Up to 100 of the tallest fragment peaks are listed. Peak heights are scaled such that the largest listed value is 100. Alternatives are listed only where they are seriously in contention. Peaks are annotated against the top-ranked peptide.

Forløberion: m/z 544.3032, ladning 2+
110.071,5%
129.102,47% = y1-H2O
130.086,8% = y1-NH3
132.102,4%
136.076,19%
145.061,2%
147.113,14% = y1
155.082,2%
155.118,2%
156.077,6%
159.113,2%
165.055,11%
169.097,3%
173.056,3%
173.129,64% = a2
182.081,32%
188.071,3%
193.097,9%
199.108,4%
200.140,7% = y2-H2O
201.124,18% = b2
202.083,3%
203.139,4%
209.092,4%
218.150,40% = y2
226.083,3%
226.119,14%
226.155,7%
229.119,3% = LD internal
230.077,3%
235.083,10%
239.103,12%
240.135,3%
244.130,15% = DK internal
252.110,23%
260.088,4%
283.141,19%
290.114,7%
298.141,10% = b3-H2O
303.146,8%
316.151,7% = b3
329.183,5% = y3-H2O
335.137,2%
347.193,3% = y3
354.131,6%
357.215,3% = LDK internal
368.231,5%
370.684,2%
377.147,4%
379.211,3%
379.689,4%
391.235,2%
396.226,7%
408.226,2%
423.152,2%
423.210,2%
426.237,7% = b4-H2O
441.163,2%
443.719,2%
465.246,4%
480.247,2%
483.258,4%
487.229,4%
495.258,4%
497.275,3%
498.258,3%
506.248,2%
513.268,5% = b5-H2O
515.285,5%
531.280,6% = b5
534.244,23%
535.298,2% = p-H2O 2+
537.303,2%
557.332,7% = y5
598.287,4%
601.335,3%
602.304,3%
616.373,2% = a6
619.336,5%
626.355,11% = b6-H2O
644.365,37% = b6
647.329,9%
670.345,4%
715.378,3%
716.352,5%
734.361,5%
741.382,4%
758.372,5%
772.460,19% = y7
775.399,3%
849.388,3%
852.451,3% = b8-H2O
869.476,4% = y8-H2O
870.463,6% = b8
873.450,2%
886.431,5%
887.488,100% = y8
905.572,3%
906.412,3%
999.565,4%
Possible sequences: {"SLDKSLPEAK": "99%"}
Modified residues: none
Bond coverage: 7 of 9
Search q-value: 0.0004
Species: Caenorhabditis elegans
Observed mass: 1086.592 Da
Cleavage: one end was not made by the enzyme

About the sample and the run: Species of origin: Caenorhabditis elegans. The sample: strain: syp-4::ha(ie29); gfp::cosa-1(meIs8); genotype: HA-tagged SYP-4, GFP-tagged COSA-1; material: meiotic nuclei from germline; time: young adult (48 hours after L1); medium: peptone-enriched nematode growth medium with E. coli OP50; treatment: bait: anti-HA antibody (SYP-4::HA); extract: anti-HA immunoprecipitation, in-gel digestion. The protease used was chymotrypsin.